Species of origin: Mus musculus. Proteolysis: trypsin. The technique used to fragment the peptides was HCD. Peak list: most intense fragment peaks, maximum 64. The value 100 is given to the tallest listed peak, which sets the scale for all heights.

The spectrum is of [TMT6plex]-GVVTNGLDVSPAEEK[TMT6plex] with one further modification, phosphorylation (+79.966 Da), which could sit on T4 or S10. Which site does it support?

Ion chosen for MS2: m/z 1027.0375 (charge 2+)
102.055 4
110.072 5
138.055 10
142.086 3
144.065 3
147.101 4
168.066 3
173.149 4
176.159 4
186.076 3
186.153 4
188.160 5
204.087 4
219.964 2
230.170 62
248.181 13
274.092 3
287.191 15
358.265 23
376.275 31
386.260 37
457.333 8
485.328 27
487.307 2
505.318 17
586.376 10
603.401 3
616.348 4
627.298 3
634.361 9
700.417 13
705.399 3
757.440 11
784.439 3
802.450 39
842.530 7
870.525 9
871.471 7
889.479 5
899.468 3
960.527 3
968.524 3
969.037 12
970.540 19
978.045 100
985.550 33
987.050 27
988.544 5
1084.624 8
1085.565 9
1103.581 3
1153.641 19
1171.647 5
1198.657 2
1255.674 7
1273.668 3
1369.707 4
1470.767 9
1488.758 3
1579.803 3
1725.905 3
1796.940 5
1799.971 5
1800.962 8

There is a fit between b5+ at 700.417, b6+ at 757.440 and b8+ at 985.550 and S10, and none between b5+ at 700.417, b6+ at 757.440 and b8+ at 985.550 and T4. With the modification at S10, the peptide reads [TMT6plex]-GVVTNGLDVS[Phospho]PAEEK[TMT6plex].

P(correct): 0.99
Fragment assignments: {"imm. E": 102.055, "tag ion": 230.170, "b1+": 287.191, "a2+": 358.265, "y1+": 376.275, "b2+": 386.260, "a3+": 457.333, "b3+": 485.328, "y2-H2O+": 487.307, "y2+": 505.318, "b4+": 586.376, "y3-H2O+": 616.348, "y3+": 634.361, "b5+": 700.417, "y4+": 705.399, "b6+": 757.440, "y5-H2O+": 784.439, "y5+": 802.450, "a7+": 842.530, "b7+": 870.525, "y6-H3PO4+": 871.471, "b8-NH3+": 968.524, "y7-H3PO4+": 970.540, "prec-H3PO4++": 978.045, "b8+": 985.550, "b9+": 1084.624, "y8-H3PO4+": 1085.565, "b10-H3PO4+": 1153.641, "y9-H3PO4+": 1198.657, "y10-H3PO4+": 1255.674, "y11-H3PO4+": 1369.707, "y12-H3PO4+": 1470.767, "b14-H3PO4+": 1579.803}